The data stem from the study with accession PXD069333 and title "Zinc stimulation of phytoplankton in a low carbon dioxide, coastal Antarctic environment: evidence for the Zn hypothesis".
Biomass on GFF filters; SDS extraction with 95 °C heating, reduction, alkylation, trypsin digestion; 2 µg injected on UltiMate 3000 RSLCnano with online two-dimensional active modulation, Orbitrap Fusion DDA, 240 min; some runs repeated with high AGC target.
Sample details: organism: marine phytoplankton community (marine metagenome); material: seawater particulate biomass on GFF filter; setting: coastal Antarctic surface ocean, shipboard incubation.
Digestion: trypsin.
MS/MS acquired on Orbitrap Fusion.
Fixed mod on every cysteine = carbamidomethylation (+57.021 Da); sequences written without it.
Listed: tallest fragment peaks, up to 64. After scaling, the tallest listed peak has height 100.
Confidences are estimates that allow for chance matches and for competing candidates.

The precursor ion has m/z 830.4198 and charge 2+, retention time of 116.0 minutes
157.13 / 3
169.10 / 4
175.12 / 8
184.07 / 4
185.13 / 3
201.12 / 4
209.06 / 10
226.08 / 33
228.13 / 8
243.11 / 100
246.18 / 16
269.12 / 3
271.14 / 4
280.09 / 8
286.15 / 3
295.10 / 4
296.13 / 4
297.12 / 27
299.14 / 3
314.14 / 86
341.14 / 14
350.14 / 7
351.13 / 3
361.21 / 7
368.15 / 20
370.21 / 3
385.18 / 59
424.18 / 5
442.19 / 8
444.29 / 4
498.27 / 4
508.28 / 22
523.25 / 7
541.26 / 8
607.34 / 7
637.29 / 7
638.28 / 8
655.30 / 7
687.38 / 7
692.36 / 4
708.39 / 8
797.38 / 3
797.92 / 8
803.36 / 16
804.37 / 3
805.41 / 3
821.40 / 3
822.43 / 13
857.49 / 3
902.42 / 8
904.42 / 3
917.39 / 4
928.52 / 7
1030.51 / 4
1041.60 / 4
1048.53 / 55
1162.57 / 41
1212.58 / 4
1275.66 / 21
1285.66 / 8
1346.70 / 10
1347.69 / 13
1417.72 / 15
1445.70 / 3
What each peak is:
246.18 → y2
361.21 → y3
508.28 → y4
607.34 → y5
708.39 → y6
822.43 → y7
1048.53 → y9
1162.57 → y10
1275.66 → y11
1346.70 → y12
1417.72 → y13
243.11 → b2
314.14 → b3
385.18 → b4
498.27 → b5
805.41 → y7-NH3
1030.51 → y9-H2O
226.08 → b2-NH3
296.13 → b3-H2O
297.12 → b3-NH3
368.15 → b4-NH3
286.15 → a3
157.13 → AI-CO internal
185.13 → AI internal
201.12 → TV internal
228.13 → IN internal
271.14 → QAA internal
341.14 → NPE internal
370.21 → AAIN internal
442.19 → PENT internal
541.26 → PENTV internal
1347.69 → y12 M+1
Peptide call: NQAAINPENTVFDVK
Posterior probability: 99%
PTMs: none
Error: -0.8 ppm
Share of listed intensity explained: 78%
Bonds covered: 11 of 14
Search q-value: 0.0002
Order taken from the database: N1-Q2, P7-E8, V14-K15